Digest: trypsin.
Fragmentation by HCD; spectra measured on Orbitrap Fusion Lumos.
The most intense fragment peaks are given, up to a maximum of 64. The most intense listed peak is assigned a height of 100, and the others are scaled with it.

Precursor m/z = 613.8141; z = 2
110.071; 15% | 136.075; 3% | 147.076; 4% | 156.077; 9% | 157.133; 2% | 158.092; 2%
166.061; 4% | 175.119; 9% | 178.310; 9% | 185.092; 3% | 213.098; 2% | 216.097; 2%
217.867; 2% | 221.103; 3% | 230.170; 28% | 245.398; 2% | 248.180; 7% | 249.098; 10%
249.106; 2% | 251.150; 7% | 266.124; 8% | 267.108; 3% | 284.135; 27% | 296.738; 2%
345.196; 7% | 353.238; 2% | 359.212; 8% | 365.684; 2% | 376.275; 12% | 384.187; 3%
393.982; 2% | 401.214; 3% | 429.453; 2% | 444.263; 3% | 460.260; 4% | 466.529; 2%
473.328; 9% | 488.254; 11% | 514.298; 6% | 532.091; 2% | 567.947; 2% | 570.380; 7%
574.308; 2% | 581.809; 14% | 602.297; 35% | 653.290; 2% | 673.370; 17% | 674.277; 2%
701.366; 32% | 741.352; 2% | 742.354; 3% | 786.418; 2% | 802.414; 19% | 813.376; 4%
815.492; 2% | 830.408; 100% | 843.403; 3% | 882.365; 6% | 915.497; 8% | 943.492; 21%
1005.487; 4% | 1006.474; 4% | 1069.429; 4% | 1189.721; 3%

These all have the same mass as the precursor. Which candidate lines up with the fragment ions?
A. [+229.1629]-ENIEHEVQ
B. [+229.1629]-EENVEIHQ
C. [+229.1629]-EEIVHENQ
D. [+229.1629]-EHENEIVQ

B: [+229.1629]-EENVEIHQ. For the b and y ions, the match counts are 2 for A, 8 for B, 3 for C and 2 for D.

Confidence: 0.99
Fragment annotation:
830.41,b5
602.30,b3
701.37,b4
230.17,intact tag
284.14,y2
943.49,b6
802.41,a5
673.37,a4
110.07,H immonium
488.25,b2
359.21,b1
266.12,y2-H2O
915.50,a6
251.15,internal-IH
147.08,y1
460.26,a2
813.38,b5-NH3
267.11,y2-NH3
574.31,a3